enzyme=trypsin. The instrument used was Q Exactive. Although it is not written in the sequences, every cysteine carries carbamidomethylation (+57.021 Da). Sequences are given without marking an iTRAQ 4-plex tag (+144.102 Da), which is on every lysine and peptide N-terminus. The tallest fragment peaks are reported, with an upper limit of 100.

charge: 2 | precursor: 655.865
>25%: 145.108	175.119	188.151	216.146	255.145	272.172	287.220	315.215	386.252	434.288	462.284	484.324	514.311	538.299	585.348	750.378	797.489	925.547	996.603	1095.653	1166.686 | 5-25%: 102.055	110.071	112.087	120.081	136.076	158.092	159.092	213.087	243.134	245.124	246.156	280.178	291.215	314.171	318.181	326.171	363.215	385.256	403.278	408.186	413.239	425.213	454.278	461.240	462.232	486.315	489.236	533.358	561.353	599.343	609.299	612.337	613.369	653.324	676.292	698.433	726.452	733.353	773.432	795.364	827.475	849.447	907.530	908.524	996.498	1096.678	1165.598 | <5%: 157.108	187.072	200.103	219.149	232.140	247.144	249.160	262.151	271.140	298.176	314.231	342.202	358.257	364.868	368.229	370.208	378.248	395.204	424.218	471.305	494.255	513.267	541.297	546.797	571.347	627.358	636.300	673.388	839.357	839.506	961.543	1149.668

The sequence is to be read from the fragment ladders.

Precursor m/z 655.865, charge 2+, neutral mass 1309.715 Da.

Beginning at water plus a proton (19.018), read the y ions from the C-terminus:
y1 175.119: +156.101 = R
y2 262.151: +87.032 = S
y3 425.213: +163.062 = Y
y4 538.299: +113.086 = L/I
y5 653.324: +115.025 = D
y6 750.378: +97.054 = P
y7 849.447: +99.069 = V
Gap from the last y ion to MH+: 461.28 = residues left unassigned

Reading from the N-terminal end, the b series starts at a proton (1.007):
b1 216.146: +215.139 = A with the terminal +144.10
b2 315.215: +99.069 = V
b3 462.284: +147.069 = F
b4 561.353: +99.069 = V
b6 773.432: +212.079 = possibly D + P

So the match is AVFVPDIYSR, and its mass works out to 1309.715 Da. Caveat: nothing in these steps tells L from I.

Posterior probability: 0.99
Fragment matches: y1 = 175.119, y2 = 262.151, y3 = 425.213, y4 = 538.299, y5 = 653.324, y6 = 750.378, y7 = 849.447, b1 = 216.146, b2 = 315.215, b3 = 462.284, b4 = 561.353, b6 = 773.432, y1-H2O = 157.108, y1-NH3 = 158.092, y2-NH3 = 245.124, y3-NH3 = 408.186, y5-NH3 = 636.300, y6-NH3 = 733.353, a1 = 188.151, a2 = 287.220, a3 = 434.288, a4 = 533.358, int PD = 213.087, int VF-CO = 219.149, int VF = 247.144, int PDI = 326.171, int PDIY = 489.236, immonium R-NH3 = 112.087, immonium F = 120.081, immonium Y = 136.076, tag ion = 145.108